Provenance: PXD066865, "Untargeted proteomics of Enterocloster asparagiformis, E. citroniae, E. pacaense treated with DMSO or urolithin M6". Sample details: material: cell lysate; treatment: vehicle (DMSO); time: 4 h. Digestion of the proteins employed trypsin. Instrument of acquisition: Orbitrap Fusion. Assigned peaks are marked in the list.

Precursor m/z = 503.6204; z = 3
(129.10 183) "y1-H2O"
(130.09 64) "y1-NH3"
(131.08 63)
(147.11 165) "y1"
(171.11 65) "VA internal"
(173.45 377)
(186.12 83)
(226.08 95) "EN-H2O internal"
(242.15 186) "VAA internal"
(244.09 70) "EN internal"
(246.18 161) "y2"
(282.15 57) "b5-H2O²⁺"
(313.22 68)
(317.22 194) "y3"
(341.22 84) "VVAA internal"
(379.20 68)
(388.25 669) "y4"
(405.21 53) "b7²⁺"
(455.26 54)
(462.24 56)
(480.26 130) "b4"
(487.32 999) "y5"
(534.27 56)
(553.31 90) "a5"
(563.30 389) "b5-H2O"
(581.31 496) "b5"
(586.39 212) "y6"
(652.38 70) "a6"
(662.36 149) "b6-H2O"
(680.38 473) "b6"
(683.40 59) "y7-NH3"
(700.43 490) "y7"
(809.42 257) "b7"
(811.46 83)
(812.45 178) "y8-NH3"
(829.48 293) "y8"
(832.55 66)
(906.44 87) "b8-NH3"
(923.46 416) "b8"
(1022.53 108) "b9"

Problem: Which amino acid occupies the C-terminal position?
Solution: K, lysine.

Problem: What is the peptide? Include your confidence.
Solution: KFGFTVENVVAAVK
ID confidence: almost certain, 99%

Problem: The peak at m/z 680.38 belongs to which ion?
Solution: m/z 680.38 is due to b6, that is, the first 6 residues (KFGFTV), charge 1+.

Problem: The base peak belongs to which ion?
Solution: The m/z 487.32 peak is y5, meaning the last 5 residues (VAAVK), charge 1+.